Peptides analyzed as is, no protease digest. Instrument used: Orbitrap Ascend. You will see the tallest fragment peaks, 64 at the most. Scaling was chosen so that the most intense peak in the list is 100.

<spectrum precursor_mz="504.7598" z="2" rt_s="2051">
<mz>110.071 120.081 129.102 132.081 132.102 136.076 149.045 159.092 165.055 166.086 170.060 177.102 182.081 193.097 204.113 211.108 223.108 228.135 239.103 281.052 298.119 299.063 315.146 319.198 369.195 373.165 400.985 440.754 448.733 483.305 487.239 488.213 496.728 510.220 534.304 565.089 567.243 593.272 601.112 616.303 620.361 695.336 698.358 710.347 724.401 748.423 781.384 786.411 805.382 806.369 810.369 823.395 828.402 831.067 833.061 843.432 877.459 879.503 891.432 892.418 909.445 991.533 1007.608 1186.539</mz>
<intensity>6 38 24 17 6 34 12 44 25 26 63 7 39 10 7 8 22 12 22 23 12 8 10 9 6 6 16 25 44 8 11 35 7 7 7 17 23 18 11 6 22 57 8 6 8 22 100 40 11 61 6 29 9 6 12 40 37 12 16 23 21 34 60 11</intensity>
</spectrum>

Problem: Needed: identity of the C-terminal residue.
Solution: Phenylalanine, F.

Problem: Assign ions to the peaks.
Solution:
166.086 y1 +F
223.108 y2 +G
710.347 y6
781.384 y7 +A
909.445 y8 +Q
228.135 b2 +VQ
786.411 b7
843.432 b8 +G
891.432 y8-H2O
892.418 y8-NH3
211.108 b2-NH3
120.081 F immonium

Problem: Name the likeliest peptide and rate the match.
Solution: VQARTTEGF
Chance of being right: 0.99

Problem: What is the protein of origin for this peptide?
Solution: Integrin beta-4 (ITGB4, P16144), residues 1716 to 1724.

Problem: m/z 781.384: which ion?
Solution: Assignment for m/z 781.384: y7, i.e. the last 7 residues (ARTTEGF), charge 1+.

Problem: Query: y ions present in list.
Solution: y1, y2, y6, y7 and y8.